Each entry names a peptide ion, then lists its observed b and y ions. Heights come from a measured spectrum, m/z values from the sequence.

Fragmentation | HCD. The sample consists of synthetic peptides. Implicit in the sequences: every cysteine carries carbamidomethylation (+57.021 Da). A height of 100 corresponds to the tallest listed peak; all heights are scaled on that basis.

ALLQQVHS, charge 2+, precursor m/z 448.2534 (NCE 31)
mass:711.378, I:100, assignment:y(6)
mass:243.109, I:91, assignment:y(2)
mass:185.128, I:68, assignment:b(2)
mass:598.294, I:49, assignment:y(5)
mass:342.177, I:26, assignment:y(3)
mass:470.236, I:26, assignment:y(4)
mass:356.193, I:18, assignment:y(6)²⁺

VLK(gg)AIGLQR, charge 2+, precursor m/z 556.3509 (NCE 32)
mass:657.404, I:100, assignment:y(6)
mass:899.542, I:65, assignment:y(7)
mass:473.283, I:43, assignment:y(4)
mass:586.367, I:43, assignment:y(5)
mass:450.275, I:39, assignment:y(7)²⁺
mass:455.298, I:24, assignment:b(3)
mass:506.817, I:24, assignment:y(8)²⁺
mass:213.160, I:10, assignment:b(2)
mass:175.119, I:9, assignment:y(1)
mass:303.178, I:8, assignment:y(2)
mass:526.335, I:6, assignment:b(4)
mass:639.419, I:5, assignment:b(5)
mass:416.262, I:4, assignment:y(3)
mass:1012.626, I:4, assignment:y(8)

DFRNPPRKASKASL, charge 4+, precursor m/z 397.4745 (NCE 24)
mass:485.932, I:100, assignment:b(13)³⁺
mass:352.217, I:50, assignment:y(10)³⁺
mass:479.296, I:50, assignment:y(9)²⁺
mass:533.247, I:38, assignment:b(4)
mass:132.102, I:25, assignment:y(1)
mass:442.265, I:25, assignment:y(12)³⁺
mass:456.921, I:25, assignment:b(12)³⁺
mass:527.822, I:25, assignment:y(10)²⁺
mass:506.278, I:12, assignment:b(8)²⁺

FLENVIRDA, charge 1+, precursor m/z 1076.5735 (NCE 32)
mass:687.378, I:100, assignment:y(6)
mass:987.526, I:64, assignment:b(8)
mass:603.314, I:50, assignment:b(5)
mass:504.245, I:47, assignment:b(4)
mass:261.160, I:42, assignment:b(2)
mass:872.499, I:42, assignment:b(7)
mass:390.202, I:28, assignment:b(3)
mass:474.267, I:15, assignment:y(4)
mass:361.183, I:14, assignment:y(3)
mass:573.336, I:14, assignment:y(5)
mass:716.398, I:10, assignment:b(6)

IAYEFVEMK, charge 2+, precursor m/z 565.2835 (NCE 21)
mass:945.439, I:100, assignment:y(7)
mass:185.128, I:65, assignment:b(2)
mass:473.223, I:35, assignment:y(7)²⁺
mass:1016.476, I:34, assignment:y(8)
mass:782.375, I:23, assignment:y(6)
mass:653.333, I:19, assignment:y(5)
mass:348.192, I:8, assignment:b(3)
mass:278.153, I:6, assignment:y(2)
mass:407.196, I:6, assignment:y(3)
mass:477.234, I:6, assignment:b(4)
mass:506.264, I:6, assignment:y(4)
mass:147.113, I:3, assignment:y(1)
mass:508.742, I:2, assignment:y(8)²⁺
mass:624.303, I:2, assignment:b(5)
mass:723.371, I:2, assignment:b(6)
mass:852.414, I:2, assignment:b(7)

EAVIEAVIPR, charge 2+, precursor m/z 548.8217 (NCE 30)
mass:684.404, I:100, assignment:y(6)
mass:797.488, I:73, assignment:y(7)
mass:555.361, I:61, assignment:y(5)
mass:201.087, I:35, assignment:b(2)
mass:300.155, I:33, assignment:b(3)
mass:272.172, I:25, assignment:y(2)
mass:484.324, I:25, assignment:y(4)
mass:385.256, I:22, assignment:y(3)
mass:896.556, I:18, assignment:y(8)
mass:175.119, I:7, assignment:y(1)
mass:413.239, I:7, assignment:b(4)
mass:399.248, I:5, assignment:y(7)²⁺
mass:613.319, I:3, assignment:b(6)
mass:542.282, I:2, assignment:b(5)

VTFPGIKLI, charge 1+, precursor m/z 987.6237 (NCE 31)
mass:640.439, I:100, assignment:y(6)
mass:856.529, I:49, assignment:b(8)
mass:373.281, I:43, assignment:y(3)
mass:787.508, I:28, assignment:y(7)
mass:615.350, I:22, assignment:b(6)
mass:502.266, I:16, assignment:b(5)
mass:743.445, I:11, assignment:b(7)
mass:486.365, I:5, assignment:y(4)
mass:888.555, I:5, assignment:y(8)
mass:348.192, I:4, assignment:b(3)
mass:201.123, I:2, assignment:b(2)
mass:245.186, I:2, assignment:y(2)

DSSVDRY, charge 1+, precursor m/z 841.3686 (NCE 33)
mass:726.342, I:100, assignment:y(6)
mass:338.182, I:60, assignment:y(2)
mass:660.295, I:19, assignment:b(6)
mass:290.098, I:9, assignment:b(3)
mass:389.167, I:4, assignment:b(4)
mass:639.310, I:4, assignment:y(5)
mass:504.194, I:3, assignment:b(5)
mass:203.066, I:2, assignment:b(2)
mass:453.209, I:2, assignment:y(3)
mass:552.278, I:2, assignment:y(4)
mass:182.081, I:1, assignment:y(1)